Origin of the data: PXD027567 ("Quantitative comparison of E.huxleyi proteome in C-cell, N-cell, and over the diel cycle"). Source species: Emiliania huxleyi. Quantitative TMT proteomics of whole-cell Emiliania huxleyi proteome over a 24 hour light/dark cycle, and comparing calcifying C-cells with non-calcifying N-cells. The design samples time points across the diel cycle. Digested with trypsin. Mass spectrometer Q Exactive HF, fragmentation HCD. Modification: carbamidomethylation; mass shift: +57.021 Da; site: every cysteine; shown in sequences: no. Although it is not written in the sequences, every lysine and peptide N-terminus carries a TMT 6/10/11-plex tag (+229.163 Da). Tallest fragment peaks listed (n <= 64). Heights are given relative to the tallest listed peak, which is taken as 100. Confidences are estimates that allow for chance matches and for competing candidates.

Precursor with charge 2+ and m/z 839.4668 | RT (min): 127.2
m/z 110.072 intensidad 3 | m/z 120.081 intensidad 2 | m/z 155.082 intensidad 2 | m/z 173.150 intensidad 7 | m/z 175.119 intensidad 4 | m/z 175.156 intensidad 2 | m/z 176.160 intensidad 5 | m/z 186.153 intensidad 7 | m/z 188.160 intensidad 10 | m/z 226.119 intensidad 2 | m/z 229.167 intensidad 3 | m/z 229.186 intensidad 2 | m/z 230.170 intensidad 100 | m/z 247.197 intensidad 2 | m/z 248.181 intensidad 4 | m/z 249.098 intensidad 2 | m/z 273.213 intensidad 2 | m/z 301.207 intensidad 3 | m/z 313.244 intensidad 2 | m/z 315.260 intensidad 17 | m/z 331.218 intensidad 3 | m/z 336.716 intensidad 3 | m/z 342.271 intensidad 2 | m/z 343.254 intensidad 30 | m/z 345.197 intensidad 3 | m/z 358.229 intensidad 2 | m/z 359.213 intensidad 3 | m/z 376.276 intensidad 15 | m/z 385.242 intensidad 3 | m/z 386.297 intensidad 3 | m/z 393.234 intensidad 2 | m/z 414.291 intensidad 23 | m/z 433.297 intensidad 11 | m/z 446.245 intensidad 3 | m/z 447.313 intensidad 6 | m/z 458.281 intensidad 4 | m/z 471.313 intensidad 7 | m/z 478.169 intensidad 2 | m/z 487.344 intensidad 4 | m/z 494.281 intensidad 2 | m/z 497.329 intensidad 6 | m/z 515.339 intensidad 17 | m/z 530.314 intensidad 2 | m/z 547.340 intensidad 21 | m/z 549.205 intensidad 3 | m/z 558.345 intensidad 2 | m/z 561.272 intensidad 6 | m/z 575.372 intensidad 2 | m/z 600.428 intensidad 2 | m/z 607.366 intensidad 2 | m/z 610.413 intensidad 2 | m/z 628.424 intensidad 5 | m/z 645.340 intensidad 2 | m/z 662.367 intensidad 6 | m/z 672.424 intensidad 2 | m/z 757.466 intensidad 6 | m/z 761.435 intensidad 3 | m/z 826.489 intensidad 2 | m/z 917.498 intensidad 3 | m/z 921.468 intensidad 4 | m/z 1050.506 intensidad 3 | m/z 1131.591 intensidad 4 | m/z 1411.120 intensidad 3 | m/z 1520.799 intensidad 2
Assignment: LATIECVDNGK (99%)
Molecular formula: C66[13C]8H126N16[15N]2O23S
Theoretical neutral mass: 1676.9173 Da
Explained intensity: 69%
Measured neutral mass: 1676.919 Da
Order taken from the database: none
Marked peaks:
m/z 230.170: whole tag
m/z 315.260: a_1
m/z 343.254: b_1
m/z 376.276: y_1
m/z 386.297: a_2
m/z 414.291: b_2
m/z 433.297: y_2
m/z 487.344: a_3
m/z 497.329: b_3-18
m/z 515.339: b_3
m/z 530.314: y_3-17
m/z 547.340: y_3
m/z 600.428: a_4
m/z 610.413: b_4-18
m/z 628.424: b_4
m/z 645.340: y_4-17
m/z 662.367: y_4
m/z 757.466: b_5
m/z 761.435: y_5
m/z 917.498: b_6
m/z 921.468: y_6
m/z 1050.506: y_7
m/z 1131.591: b_8